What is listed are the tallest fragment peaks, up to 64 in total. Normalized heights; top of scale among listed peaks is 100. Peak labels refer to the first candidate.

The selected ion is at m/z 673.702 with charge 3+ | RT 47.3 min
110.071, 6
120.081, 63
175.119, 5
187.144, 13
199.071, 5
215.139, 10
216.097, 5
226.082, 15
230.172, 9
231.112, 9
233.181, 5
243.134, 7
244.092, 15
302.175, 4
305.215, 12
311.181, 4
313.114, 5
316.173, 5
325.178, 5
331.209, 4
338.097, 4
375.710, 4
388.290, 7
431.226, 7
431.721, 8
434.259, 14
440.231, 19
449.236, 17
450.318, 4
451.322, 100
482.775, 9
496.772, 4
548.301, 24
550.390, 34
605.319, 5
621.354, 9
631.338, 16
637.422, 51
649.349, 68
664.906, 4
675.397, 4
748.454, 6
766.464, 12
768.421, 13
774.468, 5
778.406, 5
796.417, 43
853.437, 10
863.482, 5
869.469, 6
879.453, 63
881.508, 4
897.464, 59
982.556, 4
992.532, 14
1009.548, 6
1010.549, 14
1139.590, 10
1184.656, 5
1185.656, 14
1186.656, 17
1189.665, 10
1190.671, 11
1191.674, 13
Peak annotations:
y1: 451.322
y2: 550.390
y3: 637.422
y4: 766.464
y6: 1009.548
b1: 434.259
b2: 548.301
b3: 649.349
b4: 796.417
b5: 897.464
b6: 1010.549
b7: 1139.590
y4-H2O: 748.454
y5-NH3: 863.482
b3-H2O: 631.338
b4-H2O: 778.406
b5-H2O: 879.453
b6-H2O: 992.532
a3: 621.354
a4: 768.421
a5: 869.469
a6: 982.556
int(TI-CO): 187.144
int(TI): 215.139
int(NT): 216.097
int(EN-H2O): 226.082
int(IE): 243.134
int(EN): 244.092
imm(F): 120.081
cleaved tag: 305.215
Peptide candidates:
1. (tmtpro)-ENTFTIENESVK(tmtpro), 0.99
Elemental formula: C76[13C]14H145N17[15N]4O30; Cleavages seen: 11 of 11; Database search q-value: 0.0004; From protein: Elongator complex protein 2 (ELP2, Q6IA86); Observed mass: 2018.084 Da; Stretches of unproven order: none

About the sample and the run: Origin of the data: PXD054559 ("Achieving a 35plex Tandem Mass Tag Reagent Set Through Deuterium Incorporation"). Sampled organism(s): Homo sapiens. Experimental condition: material: cells. Proteolysis: trypsin. Fragmentation type: HCD.